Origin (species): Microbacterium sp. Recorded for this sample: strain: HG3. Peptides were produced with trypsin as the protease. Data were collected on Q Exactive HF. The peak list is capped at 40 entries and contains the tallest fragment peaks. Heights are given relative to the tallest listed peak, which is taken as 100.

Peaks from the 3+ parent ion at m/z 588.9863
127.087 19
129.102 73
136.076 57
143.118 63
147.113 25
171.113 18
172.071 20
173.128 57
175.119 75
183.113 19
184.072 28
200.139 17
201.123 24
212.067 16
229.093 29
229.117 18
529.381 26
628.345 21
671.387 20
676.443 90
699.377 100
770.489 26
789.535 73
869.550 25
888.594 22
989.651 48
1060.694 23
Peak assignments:
* 175.119 = y1
* 529.381 = y4
* 676.443 = y5
* 789.535 = y6
* 888.594 = y7
* 989.651 = y8
* 1060.694 = y9
* 229.093 = b2
* 200.139 = y3-NH3^2
* 212.067 = b2-NH3
* 172.071 = int NG
* 173.128 = int TV-CO
* 183.113 = int TV-H2O
* 201.123 = int TV
Candidate sequences:
1. NNGNMSSATVLFILKR (0.99)
Mods: none | Monoisotopic mass: 1763.9352 Da | Explained intensity: 52% | Bond coverage: 8 of 15